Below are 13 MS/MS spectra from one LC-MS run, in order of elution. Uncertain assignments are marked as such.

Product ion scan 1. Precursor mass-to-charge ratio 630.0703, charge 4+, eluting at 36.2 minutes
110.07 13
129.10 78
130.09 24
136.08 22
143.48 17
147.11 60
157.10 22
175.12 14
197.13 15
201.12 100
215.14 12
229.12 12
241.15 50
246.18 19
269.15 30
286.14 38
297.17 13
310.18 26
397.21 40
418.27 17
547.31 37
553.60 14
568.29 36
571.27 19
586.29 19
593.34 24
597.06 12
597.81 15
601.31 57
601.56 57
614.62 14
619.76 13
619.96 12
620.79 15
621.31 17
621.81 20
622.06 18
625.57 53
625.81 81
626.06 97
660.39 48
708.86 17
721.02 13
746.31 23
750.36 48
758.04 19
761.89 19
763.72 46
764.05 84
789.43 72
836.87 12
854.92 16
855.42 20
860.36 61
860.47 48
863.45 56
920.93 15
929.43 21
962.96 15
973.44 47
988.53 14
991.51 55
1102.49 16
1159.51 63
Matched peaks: Imm-H at 110.07, y(1)-H2O at 129.10, y(1)-NH3 at 130.09, Imm-Y at 136.08, y(1) at 147.11, a(2) at 201.12, b(2) at 229.12, y(2) at 246.18, b(5)²⁺ at 297.17, y(4) at 418.27, y(5) at 547.31, b(5) at 593.34, y(20)⁴⁺ at 601.31, y(20)⁴⁺ iso1 at 601.56, b(15)³⁺ at 619.96, parent-H2O⁴⁺ at 625.57, parent-NH3⁴⁺ at 625.81, parent-NH3⁴⁺ iso1 at 626.06, y(6) at 660.39, y(18)³⁺ at 721.02, y(13)²⁺ at 761.89, y(19)³⁺ at 763.72, y(19)³⁺ iso1 at 764.05, y(7) at 789.43, y(14)²⁺ at 854.92, y(14)²⁺ iso1 at 855.42, y(8) at 860.47, b(15)-NH3²⁺ at 920.93, b(15)²⁺ at 929.43, y(16)²⁺ at 962.96, y(9) at 988.53
Proposed peptide: DLKVHSEE[+57.0215]YEKNQAEIEATVK - unlikely, 35% / DLKVHSEEYEK[+57.0215]NQAEIEATVK - unlikely, 20% / DLKVHSEEYE[+57.0215]KNQAEIEATVK - unlikely, 10% / DLKVHSE[+57.0215]EYEKNQAEIEATVK - unlikely, 5% / another sequence or form - unlikely, 30%
Localization is not certain.

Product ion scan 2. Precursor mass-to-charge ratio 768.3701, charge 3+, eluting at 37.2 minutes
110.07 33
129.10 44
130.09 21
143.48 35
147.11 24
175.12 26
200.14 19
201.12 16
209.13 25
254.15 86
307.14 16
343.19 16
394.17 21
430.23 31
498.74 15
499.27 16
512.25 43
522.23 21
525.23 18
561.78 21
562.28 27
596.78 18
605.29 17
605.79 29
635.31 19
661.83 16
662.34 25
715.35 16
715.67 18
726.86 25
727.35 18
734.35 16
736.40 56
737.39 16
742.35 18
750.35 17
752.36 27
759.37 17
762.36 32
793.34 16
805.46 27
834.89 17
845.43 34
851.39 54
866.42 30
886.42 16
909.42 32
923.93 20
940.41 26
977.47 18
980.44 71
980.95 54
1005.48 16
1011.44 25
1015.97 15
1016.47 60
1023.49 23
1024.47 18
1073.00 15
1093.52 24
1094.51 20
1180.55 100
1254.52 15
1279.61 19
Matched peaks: none made
Proposed peptide: none found

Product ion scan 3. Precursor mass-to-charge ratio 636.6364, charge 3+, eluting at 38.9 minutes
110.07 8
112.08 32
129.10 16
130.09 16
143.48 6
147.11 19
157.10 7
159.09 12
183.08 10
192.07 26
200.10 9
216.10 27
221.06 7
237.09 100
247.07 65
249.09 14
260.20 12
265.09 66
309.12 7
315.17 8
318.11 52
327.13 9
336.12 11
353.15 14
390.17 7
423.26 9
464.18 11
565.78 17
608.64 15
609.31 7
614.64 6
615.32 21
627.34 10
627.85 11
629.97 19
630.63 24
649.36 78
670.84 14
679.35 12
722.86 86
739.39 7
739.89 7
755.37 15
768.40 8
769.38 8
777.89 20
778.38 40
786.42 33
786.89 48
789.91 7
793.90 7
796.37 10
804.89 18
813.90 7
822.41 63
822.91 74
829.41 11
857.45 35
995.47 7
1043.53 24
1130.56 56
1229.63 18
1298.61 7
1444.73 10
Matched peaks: Imm-H at 110.07, y(1)-H2O at 129.10, y(1)-NH3 at 130.09, y(1) at 147.11, Imm-W at 159.09, int AQ at 200.10, int QS at 216.10, a(2) at 237.09, b(2)-H2O at 247.07, y(2) at 260.20, b(2) at 265.09, int SQV at 315.17, b(3)-H2O at 318.11, b(3) at 336.12, int PEY at 390.17, y(3) at 423.26, b(4) at 464.18, y(9)²⁺ at 565.78, y(10)²⁺ at 615.32, parent-H2O³⁺ at 630.63, y(5) at 649.36, y(11)-NH3²⁺ at 670.84, y(11)²⁺ at 679.35, y(12)²⁺ at 722.86, y(6)-H2O at 768.40, y(6)-NH3 at 769.38, y(13)-H2O²⁺ at 777.89, y(13)-NH3²⁺ at 778.38, y(6) at 786.42, y(13)²⁺ at 786.89, y(14)-NH3²⁺ at 813.90, y(14)²⁺ at 822.41, y(14)²⁺ iso1 at 822.91, y(7) at 857.45, y(8) at 1043.53, y(9) at 1130.56, y(10) at 1229.63, y(12) at 1444.73
Proposed peptide: M[+31.9898]TAQSQVSWAHPEYIK - probable, 85% / another sequence or form - unlikely, 15%

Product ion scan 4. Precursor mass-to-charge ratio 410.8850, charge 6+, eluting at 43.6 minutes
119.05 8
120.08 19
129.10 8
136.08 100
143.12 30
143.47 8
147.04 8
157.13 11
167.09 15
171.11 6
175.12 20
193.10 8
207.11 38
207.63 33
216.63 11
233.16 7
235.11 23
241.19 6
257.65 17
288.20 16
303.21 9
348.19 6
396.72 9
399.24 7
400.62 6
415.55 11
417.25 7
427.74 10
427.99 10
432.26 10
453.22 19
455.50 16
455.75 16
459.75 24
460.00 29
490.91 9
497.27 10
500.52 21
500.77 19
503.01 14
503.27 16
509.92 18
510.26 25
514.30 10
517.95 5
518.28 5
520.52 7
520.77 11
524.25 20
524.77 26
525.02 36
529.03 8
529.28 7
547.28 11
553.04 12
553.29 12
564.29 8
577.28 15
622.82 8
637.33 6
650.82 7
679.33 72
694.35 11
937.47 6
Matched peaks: Imm-F at 120.08, Imm-Y at 136.08, y(1) at 175.12, a(2) at 207.11, y(3)-H2O²⁺ at 207.63, y(3)²⁺ at 216.63, b(2) at 235.11, y(2) at 303.21, b(3) at 348.19, y(9)³⁺ at 415.55, y(3) at 432.26, y(12)³⁺ at 517.95, y(12)³⁺ iso1 at 518.28, y(4) at 547.28, y(9)²⁺ at 622.82, y(5) at 694.35, y(7) at 937.47
Proposed peptide: YALNYQRPPLH[+57.0215]IDKFDEKR - likely, 65% / YALNYQRPPLHIDK[+57.0215]FDEKR - unlikely, 5% / another sequence or form - unlikely, 30%
Localization is not certain.

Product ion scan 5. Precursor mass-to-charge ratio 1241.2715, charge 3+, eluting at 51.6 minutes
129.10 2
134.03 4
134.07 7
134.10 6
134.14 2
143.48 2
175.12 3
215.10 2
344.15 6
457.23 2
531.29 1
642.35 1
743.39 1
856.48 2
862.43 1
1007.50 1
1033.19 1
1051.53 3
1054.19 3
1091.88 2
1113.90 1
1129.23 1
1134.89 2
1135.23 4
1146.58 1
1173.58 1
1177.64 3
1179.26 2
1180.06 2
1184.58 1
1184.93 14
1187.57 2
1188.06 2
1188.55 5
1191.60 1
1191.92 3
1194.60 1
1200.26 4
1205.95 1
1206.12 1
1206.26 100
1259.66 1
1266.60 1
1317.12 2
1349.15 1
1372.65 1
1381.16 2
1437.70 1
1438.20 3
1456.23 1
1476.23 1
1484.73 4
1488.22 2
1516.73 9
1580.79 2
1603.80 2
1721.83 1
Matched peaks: y(1) at 175.12, b(2) at 215.10, b(3) at 344.15, b(4) at 457.23, y(4) at 531.29, b(6) at 642.35, b(7) at 743.39, b(8) at 856.48, y(7) at 862.43, y(18)²⁺ at 1051.53, y(10) at 1146.58, y(11) at 1259.66, b(24)-NH3²⁺ at 1372.65, b(24)²⁺ at 1381.16, y(14) at 1603.80
Proposed peptide: VDELKGTLQTM[+15.9949]MAE[+57.0215]NIRDNTELNAVTTELQDR - unlikely, 15% / VDELKGTLQTMM[+15.9949]AE[+57.0215]NIRDNTELNAVTTELQDR - unlikely, 15% / another sequence or form - likely, 70%
Localization is not certain.

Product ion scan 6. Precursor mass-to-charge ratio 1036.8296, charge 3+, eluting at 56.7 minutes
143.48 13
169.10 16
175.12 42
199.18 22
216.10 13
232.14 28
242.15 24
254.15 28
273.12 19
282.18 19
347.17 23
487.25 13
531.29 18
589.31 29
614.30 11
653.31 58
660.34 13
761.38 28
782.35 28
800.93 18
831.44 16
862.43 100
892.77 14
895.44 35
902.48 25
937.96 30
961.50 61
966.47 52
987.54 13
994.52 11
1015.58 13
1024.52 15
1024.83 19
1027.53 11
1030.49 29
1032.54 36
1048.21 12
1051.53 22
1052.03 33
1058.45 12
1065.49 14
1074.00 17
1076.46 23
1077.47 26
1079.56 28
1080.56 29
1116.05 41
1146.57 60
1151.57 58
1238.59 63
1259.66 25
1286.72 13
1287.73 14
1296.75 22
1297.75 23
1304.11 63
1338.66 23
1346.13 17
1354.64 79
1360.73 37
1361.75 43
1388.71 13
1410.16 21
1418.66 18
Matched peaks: b(2)-H2O at 169.10, y(1) at 175.12, y(2)-NH3 at 273.12, b(3)-H2O at 282.18, y(4) at 531.29, y(5) at 660.34, y(6) at 761.38, y(7) at 862.43, y(16)²⁺ at 937.96, y(8) at 961.50, y(17)²⁺ at 994.52, y(9) at 1032.54, y(18)²⁺ at 1051.53, y(18)²⁺ iso1 at 1052.03, y(19)²⁺ at 1116.05, y(10) at 1146.57, y(20)²⁺ at 1151.57, y(11) at 1259.66, y(12) at 1388.71
Proposed peptide: [+28.0313]-GTLQTM[+15.9949]MAENIRDNTELNAVTTELQDR - possible, 45% / [+28.0313]-GTLQTMM[+15.9949]AENIRDNTELNAVTTELQDR - possible, 45%
Localization is not certain.

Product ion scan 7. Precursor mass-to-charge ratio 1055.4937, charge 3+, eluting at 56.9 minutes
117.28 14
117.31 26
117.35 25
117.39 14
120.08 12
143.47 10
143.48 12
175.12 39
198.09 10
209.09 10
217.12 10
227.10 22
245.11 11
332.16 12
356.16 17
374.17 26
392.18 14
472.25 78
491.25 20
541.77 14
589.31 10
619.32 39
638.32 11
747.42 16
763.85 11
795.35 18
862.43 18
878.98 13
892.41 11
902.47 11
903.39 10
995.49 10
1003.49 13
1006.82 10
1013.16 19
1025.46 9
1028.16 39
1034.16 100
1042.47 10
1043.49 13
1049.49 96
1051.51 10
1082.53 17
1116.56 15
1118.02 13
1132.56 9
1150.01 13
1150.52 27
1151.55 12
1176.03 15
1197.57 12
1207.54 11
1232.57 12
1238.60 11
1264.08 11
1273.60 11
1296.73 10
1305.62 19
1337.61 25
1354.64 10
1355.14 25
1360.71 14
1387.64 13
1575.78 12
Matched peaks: none made
Proposed peptide: unidentified

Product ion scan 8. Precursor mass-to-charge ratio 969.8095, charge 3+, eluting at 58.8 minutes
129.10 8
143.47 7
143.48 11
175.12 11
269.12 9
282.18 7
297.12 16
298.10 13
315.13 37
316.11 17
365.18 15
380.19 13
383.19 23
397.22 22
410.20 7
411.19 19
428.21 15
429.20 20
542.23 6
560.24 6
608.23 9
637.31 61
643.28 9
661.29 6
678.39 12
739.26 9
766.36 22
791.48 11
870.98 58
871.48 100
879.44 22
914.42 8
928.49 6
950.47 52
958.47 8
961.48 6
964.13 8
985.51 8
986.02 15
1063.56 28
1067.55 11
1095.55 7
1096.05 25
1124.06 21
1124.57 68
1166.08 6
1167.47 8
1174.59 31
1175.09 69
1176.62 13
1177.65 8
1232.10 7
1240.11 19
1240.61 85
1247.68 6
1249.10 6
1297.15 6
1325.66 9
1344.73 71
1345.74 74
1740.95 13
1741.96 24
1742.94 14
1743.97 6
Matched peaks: y(1) at 175.12, int PGN at 269.12, int PAL at 282.18, int PGNK at 397.22, y(5) at 637.31, b(6) at 661.29, y(6) at 766.36, y(16)²⁺ at 870.98, y(16)²⁺ iso1 at 871.48, y(7) at 879.44, b(18)-NH3²⁺ at 914.42, y(17)²⁺ at 928.49, y(8) at 950.47, parent-NH3³⁺ at 964.13, y(18)²⁺ at 985.51, y(18)²⁺ iso1 at 986.02, y(9) at 1063.56, y(20)²⁺ at 1095.55, y(21)²⁺ at 1124.06, y(22)-NH3²⁺ at 1166.08, b(11) at 1167.47, y(22)²⁺ at 1174.59, y(22)²⁺ iso1 at 1175.09, y(23)²⁺ at 1240.11, y(11) at 1247.68, y(12) at 1344.73, y(12) iso1 at 1345.74, y(16) at 1740.95, y(16) iso1 at 1741.96
Proposed peptide: [+43.0058]-TNGIMTGGYNDPGNKPALIALEPMYAR - possible, 60% / another sequence or form - possible, 40%

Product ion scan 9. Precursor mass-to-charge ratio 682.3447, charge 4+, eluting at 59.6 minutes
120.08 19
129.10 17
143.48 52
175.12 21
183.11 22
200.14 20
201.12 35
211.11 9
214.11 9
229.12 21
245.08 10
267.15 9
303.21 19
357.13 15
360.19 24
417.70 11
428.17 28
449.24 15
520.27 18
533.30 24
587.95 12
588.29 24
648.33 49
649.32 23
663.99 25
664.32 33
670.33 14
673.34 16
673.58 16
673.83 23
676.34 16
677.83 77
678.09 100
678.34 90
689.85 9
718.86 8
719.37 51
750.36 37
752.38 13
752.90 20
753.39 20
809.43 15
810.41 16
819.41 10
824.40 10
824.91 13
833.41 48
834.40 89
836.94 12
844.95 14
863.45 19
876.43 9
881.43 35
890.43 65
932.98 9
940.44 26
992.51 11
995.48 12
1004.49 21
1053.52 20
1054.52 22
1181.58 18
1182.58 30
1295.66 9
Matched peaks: Imm-F at 120.08, y(1) at 175.12, a(2) at 201.12, b(2)-H2O at 211.11, b(2) at 229.12, y(4)²⁺ at 267.15, y(2) at 303.21, y(6)²⁺ at 360.19, y(7)²⁺ at 417.70, y(4) at 533.30, y(5) at 648.33, parent-H2O⁴⁺ at 677.83, parent-NH3⁴⁺ at 678.09, parent-NH3⁴⁺ iso1 at 678.34, y(12)²⁺ at 689.85, y(6) at 719.37, b(14)-H2O²⁺ at 824.40, b(14)-NH3²⁺ at 824.91, b(14)²⁺ at 833.41, y(7) at 834.40, b(15)-H2O²⁺ at 881.43, b(15)²⁺ at 890.43, b(17)-H2O²⁺ at 995.48, b(17)²⁺ at 1004.49
Proposed peptide: EVDEINKQLQLLGFNIDADTEKR with a potassium ion in place of a proton (+37.956 Da); the site is not settled - probable, 90%

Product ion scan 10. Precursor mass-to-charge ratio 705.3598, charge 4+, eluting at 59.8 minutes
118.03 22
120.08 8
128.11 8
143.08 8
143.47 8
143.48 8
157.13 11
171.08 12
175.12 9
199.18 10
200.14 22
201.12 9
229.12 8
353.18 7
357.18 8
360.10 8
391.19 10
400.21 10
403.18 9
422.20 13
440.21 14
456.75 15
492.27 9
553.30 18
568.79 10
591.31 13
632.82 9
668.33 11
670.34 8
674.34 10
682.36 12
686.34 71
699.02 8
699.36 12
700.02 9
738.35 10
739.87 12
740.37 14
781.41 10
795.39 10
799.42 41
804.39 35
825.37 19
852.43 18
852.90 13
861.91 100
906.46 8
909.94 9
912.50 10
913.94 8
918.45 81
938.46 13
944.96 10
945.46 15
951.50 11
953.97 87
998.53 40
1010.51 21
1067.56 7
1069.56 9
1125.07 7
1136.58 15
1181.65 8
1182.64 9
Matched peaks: a(2) at 143.08, b(2) at 171.08, int LS at 201.12, int ID at 229.12, b(4)-H2O at 353.18, int DED at 360.10, int SSID at 403.18, b(5)-H2O at 440.21, b(6)-H2O at 553.30, y(10)²⁺ at 568.79, y(11)²⁺ at 632.82, b(7)-H2O at 668.33, y(12)²⁺ at 682.36, b(7) at 686.34, y(13)²⁺ at 739.87, y(13)²⁺ iso1 at 740.37, b(8)-H2O at 781.41, y(14)-H2O²⁺ at 795.39, b(8) at 799.42, y(14)²⁺ at 804.39, y(7) at 852.43, y(15)-H2O²⁺ at 852.90, y(15)²⁺ at 861.91, b(9) at 912.50, y(16)²⁺ at 918.45, y(17)-H2O²⁺ at 944.96, y(17)-NH3²⁺ at 945.46, y(8) at 951.50, y(17)²⁺ at 953.97, y(18)²⁺ at 1010.51, y(10) at 1136.58
Proposed peptide: [+42.0106]-AGLSSIDLLALDEDVQGQVSESHKHK - possible, 45% / another sequence or form - possible, 55%

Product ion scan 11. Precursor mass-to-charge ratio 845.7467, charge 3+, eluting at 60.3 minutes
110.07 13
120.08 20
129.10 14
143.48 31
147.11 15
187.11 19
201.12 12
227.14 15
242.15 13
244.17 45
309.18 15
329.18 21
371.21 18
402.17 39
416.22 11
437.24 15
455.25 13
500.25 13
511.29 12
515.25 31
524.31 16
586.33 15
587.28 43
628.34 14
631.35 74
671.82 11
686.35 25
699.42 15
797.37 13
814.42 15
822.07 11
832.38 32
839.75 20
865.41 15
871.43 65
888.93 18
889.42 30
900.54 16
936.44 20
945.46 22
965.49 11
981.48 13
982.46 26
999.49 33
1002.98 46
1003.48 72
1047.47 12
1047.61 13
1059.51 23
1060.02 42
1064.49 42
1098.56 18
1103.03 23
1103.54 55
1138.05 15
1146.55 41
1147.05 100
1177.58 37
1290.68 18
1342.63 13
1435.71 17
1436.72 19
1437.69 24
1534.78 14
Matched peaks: Imm-H at 110.07, y(1)-H2O at 129.10, y(1) at 147.11, b(3) at 242.15, b(4) at 329.18, y(3) at 371.21, b(5) at 416.22, y(4) at 500.25, b(6)-H2O at 511.29, y(5) at 587.28, y(12)²⁺ at 671.82, y(6) at 686.35, y(7) at 814.42, y(23)³⁺ at 822.07, y(8) at 871.43, b(10) at 965.49, y(9)-H2O at 981.48, y(9)-NH3 at 982.46, y(9) at 999.49, y(10) at 1098.56, y(12) at 1342.63, b(14) at 1437.69
Proposed peptide: AGLSSIDLLALDEDVQGQVSESHK, carrying an aluminium ion in place of three protons (+23.958 Da) at an undetermined site - probable, 90%

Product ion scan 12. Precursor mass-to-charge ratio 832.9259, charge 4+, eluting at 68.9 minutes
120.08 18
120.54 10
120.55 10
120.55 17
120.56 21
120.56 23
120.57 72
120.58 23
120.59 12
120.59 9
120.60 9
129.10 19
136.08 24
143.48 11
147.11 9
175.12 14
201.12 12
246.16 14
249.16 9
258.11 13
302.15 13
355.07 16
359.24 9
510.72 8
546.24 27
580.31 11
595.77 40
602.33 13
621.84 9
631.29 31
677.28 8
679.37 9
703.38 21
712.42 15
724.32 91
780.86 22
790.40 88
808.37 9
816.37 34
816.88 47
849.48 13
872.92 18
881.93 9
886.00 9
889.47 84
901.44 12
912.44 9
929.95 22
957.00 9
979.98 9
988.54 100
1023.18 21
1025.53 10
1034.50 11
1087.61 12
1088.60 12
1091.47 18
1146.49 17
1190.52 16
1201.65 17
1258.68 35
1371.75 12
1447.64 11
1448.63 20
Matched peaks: Imm-F at 120.08, y(1) at 175.12, y(2) at 246.16, int EQ at 258.11, b(2) at 302.15, y(3) at 359.24, b(8)²⁺ at 510.72, b(9)²⁺ at 546.24, b(10)²⁺ at 595.77, y(5) at 602.33, b(11)²⁺ at 631.29, y(6) at 703.38, b(13)²⁺ at 724.32, b(14)²⁺ at 780.86, y(7) at 790.40, b(15)²⁺ at 816.37, y(17)²⁺ at 849.48, b(16)²⁺ at 872.92, y(8) at 889.47, b(17)²⁺ at 901.44, b(18)²⁺ at 929.95, y(9) at 988.54, y(10) at 1087.61, b(9) at 1091.47, b(10) at 1190.52, y(11) at 1201.65, y(12) at 1258.68, y(13) at 1371.75, b(13) at 1447.64
Proposed peptide: [+42.0106]-MKPGC[+57.0215]EQFAVAADIALGGVLGNVVVSTQDIAR - unlikely, 30% / another sequence or form - likely, 70%

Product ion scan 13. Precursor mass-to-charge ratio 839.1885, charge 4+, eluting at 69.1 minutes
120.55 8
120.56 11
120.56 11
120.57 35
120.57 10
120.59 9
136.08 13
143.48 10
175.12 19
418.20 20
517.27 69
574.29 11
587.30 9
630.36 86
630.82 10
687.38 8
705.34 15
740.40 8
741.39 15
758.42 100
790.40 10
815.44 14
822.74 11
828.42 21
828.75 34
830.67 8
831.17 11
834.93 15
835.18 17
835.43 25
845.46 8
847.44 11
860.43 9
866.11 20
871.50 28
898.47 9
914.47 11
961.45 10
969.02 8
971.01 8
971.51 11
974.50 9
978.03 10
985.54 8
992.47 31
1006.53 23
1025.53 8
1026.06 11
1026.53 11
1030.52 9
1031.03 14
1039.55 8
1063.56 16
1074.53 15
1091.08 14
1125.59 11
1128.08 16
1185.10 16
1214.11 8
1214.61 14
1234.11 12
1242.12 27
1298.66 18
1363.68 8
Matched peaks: y(1) at 175.12, y(3) at 418.20, y(4) at 517.27, y(14)³⁺ at 574.29, b(11)²⁺ at 587.30, y(5) at 630.36, b(12)²⁺ at 630.82, y(6)-H2O at 740.40, y(6)-NH3 at 741.39, y(6) at 758.42, b(21)³⁺ at 790.40, b(22)³⁺ at 828.42, b(22)³⁺ iso1 at 828.75, parent-NH3⁴⁺ at 834.93, parent-NH3⁴⁺ iso1 at 835.18, parent-NH3⁴⁺ iso2 at 835.43, b(23)³⁺ at 866.11, y(7) at 871.50, b(16)²⁺ at 914.47, b(9) at 961.45, b(17)²⁺ at 971.01, b(17)²⁺ iso1 at 971.51, y(8) at 985.54, b(18)²⁺ at 1006.53, b(19)²⁺ at 1063.56, b(10) at 1074.53, y(18)²⁺ at 1091.08, b(20)²⁺ at 1128.08, b(21)²⁺ at 1185.10, b(22)²⁺ at 1242.12, b(23)²⁺ at 1298.66
Proposed peptide: M[+15.9949]GETVRPSSIVSFLLH[+57.0215]IANENNLQIVQDR - likely, 80% / MGETVRP[+15.9949]SSIVSFLLH[+57.0215]IANENNLQIVQDR - unlikely, 5% / another sequence or form - unlikely, 15%
Localization is not certain.

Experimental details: Source organism: Caenorhabditis elegans. Conditions of this sample: treatment: BS3 cross-linking; dose: 0.5 mM BS3; extract: in-gel trypsin digest of cross-linked bands. Proteolytic enzyme: trypsin. Note that the instrument was Orbitrap Ascend.